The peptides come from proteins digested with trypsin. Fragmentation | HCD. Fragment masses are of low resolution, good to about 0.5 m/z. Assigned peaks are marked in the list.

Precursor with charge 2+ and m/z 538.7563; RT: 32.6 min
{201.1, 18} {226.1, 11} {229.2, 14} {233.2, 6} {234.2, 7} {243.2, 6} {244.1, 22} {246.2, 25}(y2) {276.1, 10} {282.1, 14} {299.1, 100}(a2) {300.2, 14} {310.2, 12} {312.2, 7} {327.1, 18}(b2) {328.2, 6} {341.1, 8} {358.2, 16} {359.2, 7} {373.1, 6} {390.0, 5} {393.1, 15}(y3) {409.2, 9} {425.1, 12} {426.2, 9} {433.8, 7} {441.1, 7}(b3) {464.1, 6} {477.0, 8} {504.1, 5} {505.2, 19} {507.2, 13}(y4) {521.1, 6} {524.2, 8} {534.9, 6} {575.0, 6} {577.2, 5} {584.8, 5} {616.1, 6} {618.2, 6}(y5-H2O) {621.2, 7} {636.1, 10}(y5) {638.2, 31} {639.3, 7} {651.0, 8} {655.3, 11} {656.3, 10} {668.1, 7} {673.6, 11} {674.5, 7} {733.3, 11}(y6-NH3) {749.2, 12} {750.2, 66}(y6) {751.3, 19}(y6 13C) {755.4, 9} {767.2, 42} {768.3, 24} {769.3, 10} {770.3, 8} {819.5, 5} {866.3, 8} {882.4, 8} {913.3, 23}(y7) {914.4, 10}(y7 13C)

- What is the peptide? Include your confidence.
  YYNENFKV
Conf.: firm
Not ruled out: none found

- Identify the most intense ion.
  Identity of m/z 299.1: a2 - the first 2 residues (YY), charge 1+, minus CO.